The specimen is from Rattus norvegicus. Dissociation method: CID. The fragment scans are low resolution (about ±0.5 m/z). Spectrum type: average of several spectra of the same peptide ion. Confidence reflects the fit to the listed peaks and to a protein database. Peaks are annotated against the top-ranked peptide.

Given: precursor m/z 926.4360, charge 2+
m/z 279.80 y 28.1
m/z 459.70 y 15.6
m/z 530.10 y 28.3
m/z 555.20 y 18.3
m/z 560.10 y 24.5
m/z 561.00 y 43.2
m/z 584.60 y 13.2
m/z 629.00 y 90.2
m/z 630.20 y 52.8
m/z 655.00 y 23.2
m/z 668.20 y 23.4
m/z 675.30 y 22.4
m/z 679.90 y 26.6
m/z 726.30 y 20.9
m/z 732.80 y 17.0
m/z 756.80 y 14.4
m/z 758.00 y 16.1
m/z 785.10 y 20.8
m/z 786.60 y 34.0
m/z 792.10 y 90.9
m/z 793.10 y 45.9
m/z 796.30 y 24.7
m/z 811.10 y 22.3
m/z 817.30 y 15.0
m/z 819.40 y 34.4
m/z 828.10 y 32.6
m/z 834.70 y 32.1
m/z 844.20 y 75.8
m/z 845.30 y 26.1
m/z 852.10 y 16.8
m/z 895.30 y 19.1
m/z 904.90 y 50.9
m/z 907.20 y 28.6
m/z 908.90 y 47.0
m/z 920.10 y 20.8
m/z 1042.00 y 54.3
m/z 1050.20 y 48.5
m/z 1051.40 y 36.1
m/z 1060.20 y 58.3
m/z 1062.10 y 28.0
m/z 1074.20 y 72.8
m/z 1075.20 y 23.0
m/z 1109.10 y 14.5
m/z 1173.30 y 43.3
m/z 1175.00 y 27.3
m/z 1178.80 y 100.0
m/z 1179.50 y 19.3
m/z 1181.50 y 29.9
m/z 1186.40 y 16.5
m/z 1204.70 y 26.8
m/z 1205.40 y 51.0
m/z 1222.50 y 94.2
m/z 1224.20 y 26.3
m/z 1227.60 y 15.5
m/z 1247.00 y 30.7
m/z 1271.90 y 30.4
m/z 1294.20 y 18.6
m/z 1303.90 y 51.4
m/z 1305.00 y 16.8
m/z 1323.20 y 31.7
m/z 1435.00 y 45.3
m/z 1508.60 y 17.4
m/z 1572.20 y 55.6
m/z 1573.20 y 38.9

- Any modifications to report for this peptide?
  None.

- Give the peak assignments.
  279.80 y2 +NF, 530.10 y4 +LH, 629.00 y5 +V, 792.10 y6 +Y, 1050.20 y8 +EE, 1179.50 y9 +E, 1508.60 y12 +DTL, 819.40 y13++ +E, 560.10 b5, 1060.20 b9, 786.60 b13++, 655.00 b6-H2O, 793.10 y6 13C

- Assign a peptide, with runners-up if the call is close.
  1. TLEDTLEEEYVLHNF (0.99)

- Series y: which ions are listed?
  y2, y4, y5, y6, y8, y9, y12 and y13.

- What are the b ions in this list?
  b5, b9 and b13.